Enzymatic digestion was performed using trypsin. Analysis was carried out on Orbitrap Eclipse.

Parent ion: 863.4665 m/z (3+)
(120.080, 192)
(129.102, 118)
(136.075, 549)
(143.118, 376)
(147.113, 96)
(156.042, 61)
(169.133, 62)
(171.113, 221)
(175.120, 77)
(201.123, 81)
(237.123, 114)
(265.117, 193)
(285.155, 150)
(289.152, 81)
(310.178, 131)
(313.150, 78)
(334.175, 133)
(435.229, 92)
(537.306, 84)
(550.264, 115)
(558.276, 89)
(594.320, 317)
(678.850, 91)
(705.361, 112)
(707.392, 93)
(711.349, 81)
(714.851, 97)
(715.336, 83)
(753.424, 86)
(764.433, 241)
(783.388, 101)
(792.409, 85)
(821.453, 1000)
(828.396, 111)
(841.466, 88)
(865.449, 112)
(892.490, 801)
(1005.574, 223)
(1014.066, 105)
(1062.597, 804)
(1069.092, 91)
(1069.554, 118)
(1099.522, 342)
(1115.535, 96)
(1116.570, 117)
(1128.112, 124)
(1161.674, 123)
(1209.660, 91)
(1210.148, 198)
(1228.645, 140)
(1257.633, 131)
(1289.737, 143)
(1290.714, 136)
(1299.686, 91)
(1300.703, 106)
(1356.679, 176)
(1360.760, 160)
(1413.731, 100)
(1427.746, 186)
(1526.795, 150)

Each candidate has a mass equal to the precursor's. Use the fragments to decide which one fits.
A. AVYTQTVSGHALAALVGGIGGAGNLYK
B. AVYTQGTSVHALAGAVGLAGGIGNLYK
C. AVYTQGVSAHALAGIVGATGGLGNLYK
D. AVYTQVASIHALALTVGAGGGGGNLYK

B - AVYTQGTSVHALAGAVGLAGGIGNLYK. Ion matches (b and y): 17 for A, 27 for B, 11 for C and 9 for D.

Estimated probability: 0.99
Explained peaks: y1 (147.113), y2 (310.178), y4 (537.306), y5 (594.320), y7 (764.433), y8 (821.453), y9 (892.490), y10 (1005.574), y11 (1062.597), y12 (1161.674), y14 (1289.737), y15 (1360.760), y18²⁺ (841.466), y24²⁺ (1128.112), y25²⁺ (1209.660), b2 (171.113), b3 (334.175), b4 (435.229), b11 (1115.535), b11²⁺ (558.276), b12 (1228.645), b13 (1299.686), b14 (1356.679), b14²⁺ (678.850), b15 (1427.746), b16 (1526.795), b17²⁺ (792.409), y1-H2O (129.102), y5-NH3²⁺ (289.152), y23-NH3²⁺ (1069.092), b15-H2O²⁺ (705.361), a2 (143.118), internal YT-CO (237.123), internal YT (265.117), internal IGN (285.155), imm. Y (136.075)